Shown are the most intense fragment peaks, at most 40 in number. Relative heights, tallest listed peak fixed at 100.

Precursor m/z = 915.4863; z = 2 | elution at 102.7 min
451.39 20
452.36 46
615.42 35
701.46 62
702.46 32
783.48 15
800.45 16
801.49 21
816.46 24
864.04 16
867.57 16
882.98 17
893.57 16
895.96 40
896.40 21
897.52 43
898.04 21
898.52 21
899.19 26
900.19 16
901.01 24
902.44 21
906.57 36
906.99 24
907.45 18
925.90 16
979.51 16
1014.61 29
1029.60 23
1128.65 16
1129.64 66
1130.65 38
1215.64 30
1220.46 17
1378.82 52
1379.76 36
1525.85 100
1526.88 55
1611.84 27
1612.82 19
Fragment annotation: y1 at 451.39, b1 at 452.36, b2 at 615.42, y3 at 701.46, b4-H2O at 783.48, b4 at 801.49, y4 at 816.46, b5-H2O at 897.52, p-H2O++ at 906.57, b6 at 1014.61, y6 at 1029.60, y7 at 1128.65, b7 at 1129.64, b7 13C at 1130.65, y8 at 1215.64, y9 at 1378.82
Candidate peptides:
1. [iTRAQ8plex]-FYSVNVDYSK[iTRAQ8plex] 99%
Intensity explained: 47% | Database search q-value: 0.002 | Precursor neutral mass: 1828.958 Da | Order not shown by the fragments: N5-V6, Y8-S9

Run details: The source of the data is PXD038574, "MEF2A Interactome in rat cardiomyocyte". Taxonomy: Rattus norvegicus. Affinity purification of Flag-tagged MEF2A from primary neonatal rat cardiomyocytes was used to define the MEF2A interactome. Sample conditions: strain: Sprague Dawley; material: primary neonatal cardiomyocytes; treatment: anti-Flag immunoprecipitation; medium: DMEM/F12 with 10% fetal bovine serum; mixed conditions: 3 Flag-MEF2A transfected and 3 non-transfected control IPs. Protein cleavage by trypsin. Instrument: Orbitrap Fusion (fragmentation by CID). Fragment tolerance: 0.5 m/z.